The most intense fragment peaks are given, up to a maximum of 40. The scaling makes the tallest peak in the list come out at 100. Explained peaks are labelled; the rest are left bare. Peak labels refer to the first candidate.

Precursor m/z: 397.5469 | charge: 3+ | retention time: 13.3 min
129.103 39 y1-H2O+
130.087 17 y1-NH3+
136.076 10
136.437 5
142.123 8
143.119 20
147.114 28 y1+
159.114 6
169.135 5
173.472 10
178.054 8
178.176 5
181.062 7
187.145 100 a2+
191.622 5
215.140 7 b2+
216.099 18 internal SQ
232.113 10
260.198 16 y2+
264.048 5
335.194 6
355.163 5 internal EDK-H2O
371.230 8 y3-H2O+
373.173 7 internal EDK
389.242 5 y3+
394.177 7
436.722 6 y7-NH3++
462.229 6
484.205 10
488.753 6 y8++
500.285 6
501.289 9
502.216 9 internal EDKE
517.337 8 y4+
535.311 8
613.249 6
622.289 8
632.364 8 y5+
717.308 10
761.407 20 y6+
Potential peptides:
- TISQEDKEIK	confident, 99%
PTMs: none | Molecular formula: C50H87N13O20 | Error: -0.1 ppm | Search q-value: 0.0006 | From protein: Translation initiation factor IF-2 (infB, Q1Q1G5) | Species: Kuenenia stuttgartiensis | Neutral mass: 1189.619 Da

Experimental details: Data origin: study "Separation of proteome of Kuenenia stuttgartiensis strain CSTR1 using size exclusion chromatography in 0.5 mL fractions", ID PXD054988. organism=Candidatus Kuenenia stuttgartensis. Sample conditions: run type: fraction series; strain: CSTR1; material: cell extract; extract: size exclusion fraction F3 (0.5 mL); fraction: F3. The enzyme used for digestion was trypsin. Acquisition details: instrument Orbitrap Fusion, fragmentation HCD.